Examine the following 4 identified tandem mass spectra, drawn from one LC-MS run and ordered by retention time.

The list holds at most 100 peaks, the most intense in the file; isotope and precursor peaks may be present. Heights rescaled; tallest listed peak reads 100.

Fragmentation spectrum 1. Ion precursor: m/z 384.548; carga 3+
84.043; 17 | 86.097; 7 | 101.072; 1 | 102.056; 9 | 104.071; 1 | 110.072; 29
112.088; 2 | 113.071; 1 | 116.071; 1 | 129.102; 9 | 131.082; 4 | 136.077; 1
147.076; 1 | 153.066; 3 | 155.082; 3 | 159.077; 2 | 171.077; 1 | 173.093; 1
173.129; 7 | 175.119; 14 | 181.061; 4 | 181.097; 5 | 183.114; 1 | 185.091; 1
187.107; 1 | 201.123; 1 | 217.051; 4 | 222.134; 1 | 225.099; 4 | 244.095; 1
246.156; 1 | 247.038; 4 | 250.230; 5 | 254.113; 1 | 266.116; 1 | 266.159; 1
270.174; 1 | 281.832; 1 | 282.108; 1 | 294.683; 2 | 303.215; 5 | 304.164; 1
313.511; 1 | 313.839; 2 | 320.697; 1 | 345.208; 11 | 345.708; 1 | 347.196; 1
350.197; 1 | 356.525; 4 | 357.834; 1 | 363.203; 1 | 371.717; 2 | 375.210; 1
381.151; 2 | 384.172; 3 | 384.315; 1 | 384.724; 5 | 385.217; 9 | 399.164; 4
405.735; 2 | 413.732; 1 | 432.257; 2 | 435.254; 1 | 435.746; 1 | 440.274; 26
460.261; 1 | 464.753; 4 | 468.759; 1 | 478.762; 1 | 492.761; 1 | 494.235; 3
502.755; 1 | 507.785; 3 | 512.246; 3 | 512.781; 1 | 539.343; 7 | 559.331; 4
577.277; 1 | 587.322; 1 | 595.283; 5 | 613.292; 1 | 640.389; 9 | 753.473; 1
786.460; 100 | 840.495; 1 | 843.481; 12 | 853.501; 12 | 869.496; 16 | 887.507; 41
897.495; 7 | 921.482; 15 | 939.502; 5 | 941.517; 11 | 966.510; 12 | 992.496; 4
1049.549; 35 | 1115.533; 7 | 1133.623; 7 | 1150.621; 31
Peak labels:
86.097  Imm-L/I
110.072  Imm-H
112.088  Imm-R-17
175.119  y1
225.099  b2
270.174  y4^2
303.215  y2
320.697  y5^2
381.151  b4-18
399.164  b4
440.274  y3
494.235  b5-18
507.785  y9^2
512.246  b5
539.343  y4
595.283  b6-18
613.292  b6
640.389  y5
753.473  y6
840.495  y7
Peptide call: HSSSLTVHKR, probability 99%
PTMs: none
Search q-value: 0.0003
Measured neutral mass: 1150.622 Da

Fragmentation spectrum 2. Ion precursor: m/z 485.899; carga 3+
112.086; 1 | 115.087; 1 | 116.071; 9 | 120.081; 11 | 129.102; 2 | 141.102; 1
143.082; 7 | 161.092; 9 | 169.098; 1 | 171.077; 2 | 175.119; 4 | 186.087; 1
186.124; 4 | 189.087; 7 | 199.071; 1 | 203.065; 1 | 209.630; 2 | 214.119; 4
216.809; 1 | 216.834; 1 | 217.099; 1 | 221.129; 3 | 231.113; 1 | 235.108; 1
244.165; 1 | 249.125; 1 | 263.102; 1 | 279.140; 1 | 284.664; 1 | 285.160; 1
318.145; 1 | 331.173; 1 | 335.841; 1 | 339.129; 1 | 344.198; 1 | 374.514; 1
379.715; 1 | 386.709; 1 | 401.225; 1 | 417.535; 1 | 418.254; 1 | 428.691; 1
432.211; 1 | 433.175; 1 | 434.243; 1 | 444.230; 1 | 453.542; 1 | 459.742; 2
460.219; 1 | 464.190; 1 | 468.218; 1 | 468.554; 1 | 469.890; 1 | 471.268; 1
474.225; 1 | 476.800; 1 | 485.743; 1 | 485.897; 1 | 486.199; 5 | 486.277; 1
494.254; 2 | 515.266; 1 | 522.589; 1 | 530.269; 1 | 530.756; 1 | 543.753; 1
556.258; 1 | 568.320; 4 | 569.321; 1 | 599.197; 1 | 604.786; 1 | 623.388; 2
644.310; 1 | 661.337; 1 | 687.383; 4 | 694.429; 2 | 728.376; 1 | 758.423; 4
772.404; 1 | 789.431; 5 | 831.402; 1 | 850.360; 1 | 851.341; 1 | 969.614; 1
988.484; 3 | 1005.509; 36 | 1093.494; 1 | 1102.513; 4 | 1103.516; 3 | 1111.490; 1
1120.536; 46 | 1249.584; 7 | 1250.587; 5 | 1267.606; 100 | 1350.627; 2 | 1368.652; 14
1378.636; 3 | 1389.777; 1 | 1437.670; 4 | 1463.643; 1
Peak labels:
112.086  Imm-R-17
120.081  Imm-F
161.092  a2
171.077  b2-18
175.119  y1
189.087  b2
203.065  DS internal
209.630  y3^2
221.129  TF-28 internal
231.113  TF-18 internal
235.108  FD-28 internal
249.125  TF internal
263.102  FD internal
318.145  b3-18
331.173  y5^2
386.709  y6-17^2
401.225  y3-17
418.254  y3
433.175  b4-18
459.742  y7^2
485.897  p^3
494.254  y8-18^2
530.269  y4-17
644.310  y5-17
661.337  y5
772.404  y6-17
789.431  y6
988.484  y8-17
1005.509  y8
1120.536  y9
1249.584  y10-18
1250.587  y10-18 13C
1267.606  y10
1368.652  y11
Peptide call: STFDSEKNESRR, probability 99%
PTMs: none
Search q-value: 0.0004
Measured neutral mass: 1454.675 Da

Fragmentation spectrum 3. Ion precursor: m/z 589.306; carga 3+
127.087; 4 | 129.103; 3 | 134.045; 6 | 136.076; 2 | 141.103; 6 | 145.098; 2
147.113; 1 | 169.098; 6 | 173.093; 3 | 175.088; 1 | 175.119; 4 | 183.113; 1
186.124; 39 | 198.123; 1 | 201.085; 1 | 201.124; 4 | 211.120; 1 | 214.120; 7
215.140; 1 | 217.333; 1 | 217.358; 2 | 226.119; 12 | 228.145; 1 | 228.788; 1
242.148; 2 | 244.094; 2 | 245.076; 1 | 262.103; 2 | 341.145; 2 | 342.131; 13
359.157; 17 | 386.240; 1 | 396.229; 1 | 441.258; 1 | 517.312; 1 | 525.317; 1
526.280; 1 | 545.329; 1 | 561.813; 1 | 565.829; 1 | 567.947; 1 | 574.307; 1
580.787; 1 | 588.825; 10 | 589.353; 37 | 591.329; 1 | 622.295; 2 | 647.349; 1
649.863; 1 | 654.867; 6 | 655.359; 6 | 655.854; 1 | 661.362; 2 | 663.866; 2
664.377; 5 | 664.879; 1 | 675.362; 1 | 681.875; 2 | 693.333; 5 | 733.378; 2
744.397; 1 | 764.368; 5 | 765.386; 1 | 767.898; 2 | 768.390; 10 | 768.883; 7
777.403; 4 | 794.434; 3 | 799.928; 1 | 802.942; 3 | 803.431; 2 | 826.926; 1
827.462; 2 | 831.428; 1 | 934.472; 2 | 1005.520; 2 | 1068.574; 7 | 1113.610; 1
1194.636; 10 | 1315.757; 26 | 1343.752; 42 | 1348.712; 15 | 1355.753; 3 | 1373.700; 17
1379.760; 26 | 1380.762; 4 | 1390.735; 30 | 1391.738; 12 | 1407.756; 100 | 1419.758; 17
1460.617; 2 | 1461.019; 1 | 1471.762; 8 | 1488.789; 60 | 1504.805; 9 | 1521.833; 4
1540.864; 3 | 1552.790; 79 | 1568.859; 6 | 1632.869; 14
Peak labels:
134.045  y1
186.124  a2
198.123  PQ-28 internal
214.120  b2
226.119  PQ internal
228.145  AR internal
244.094  y2-18
245.076  y2-17
262.103  y2
341.145  y3-18
342.131  y3-17
359.157  y3
441.258  b4
526.280  b9-17^2
591.329  b10^2
744.397  b13-17^2
767.898  y13-18^2
768.390  y13-17^2
1068.574  b9
1343.752  b12-64
1379.760  a12
1380.762  a12 13C
1390.735  b12-17
1391.738  b12-17 13C
1407.756  b12
1488.789  y13-64
1504.805  b13
1552.790  y13
1568.859  b14-64
1632.869  b14
Peptide call: NVARPM[+15.9949]VQRLPEPQD, probability 90%
PTMs: oxidation on M6
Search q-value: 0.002
Measured neutral mass: 1764.896 Da

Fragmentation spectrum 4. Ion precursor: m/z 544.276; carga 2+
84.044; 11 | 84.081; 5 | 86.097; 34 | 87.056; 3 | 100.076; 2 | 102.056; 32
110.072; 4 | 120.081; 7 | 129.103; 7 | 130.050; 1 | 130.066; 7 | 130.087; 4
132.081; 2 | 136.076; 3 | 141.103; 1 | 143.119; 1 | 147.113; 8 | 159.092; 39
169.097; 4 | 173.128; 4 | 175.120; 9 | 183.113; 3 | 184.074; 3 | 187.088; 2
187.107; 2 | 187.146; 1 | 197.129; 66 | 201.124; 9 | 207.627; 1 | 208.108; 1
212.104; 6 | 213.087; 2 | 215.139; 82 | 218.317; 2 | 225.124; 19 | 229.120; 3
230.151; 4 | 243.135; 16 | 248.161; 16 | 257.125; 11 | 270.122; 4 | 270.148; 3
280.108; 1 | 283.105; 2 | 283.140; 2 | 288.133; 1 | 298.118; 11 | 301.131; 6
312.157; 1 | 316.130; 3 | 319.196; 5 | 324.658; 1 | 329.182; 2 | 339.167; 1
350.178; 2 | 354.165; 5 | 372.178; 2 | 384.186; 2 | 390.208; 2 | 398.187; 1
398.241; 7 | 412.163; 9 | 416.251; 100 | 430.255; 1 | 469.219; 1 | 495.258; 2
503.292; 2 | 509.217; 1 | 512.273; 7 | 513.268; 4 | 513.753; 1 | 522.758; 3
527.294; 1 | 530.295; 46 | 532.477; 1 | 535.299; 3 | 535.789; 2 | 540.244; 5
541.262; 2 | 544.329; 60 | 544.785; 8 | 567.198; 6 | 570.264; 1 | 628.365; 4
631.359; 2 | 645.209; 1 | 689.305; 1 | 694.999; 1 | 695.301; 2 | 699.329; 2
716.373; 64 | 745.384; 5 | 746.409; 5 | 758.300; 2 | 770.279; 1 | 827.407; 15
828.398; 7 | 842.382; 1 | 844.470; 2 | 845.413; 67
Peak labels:
84.044  Imm-E-18
84.081  Imm-K-17
86.097  Imm-L/I
87.056  Imm-N
102.056  a1
129.103  y1-18
130.087  y1-17
141.103  PA-28 internal
147.113  y1
159.092  Imm-W
169.097  PA internal
212.104  NP internal
215.139  a2
225.124  b2-18
230.151  y2-18
243.135  b2
248.161  y2
270.148  PAT internal
283.140  NPA internal
288.133  EW-28 internal
298.118  EW-18 internal
301.131  WN internal
316.130  EW internal
319.196  y3
350.178  y6-17^2
354.165  b3-18
372.178  b3
384.186  NPAT internal
398.241  y4-18
416.251  y4
469.219  WNPA internal
513.268  y5-17
530.295  y5
540.244  b4-18
716.373  y6
827.407  y7-18
845.413  y7
Peptide call: EIEWNPATK, probability 99%
PTMs: none
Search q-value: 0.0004
Measured neutral mass: 1086.537 Da

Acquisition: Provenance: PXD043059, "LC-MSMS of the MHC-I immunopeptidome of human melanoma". In terms of species, the sample is from Homo sapiens. Conditions of this sample: extract: MHC class I immunoprecipitated peptides. There was no protease digestion in this experiment. Data acquired on orbitrap.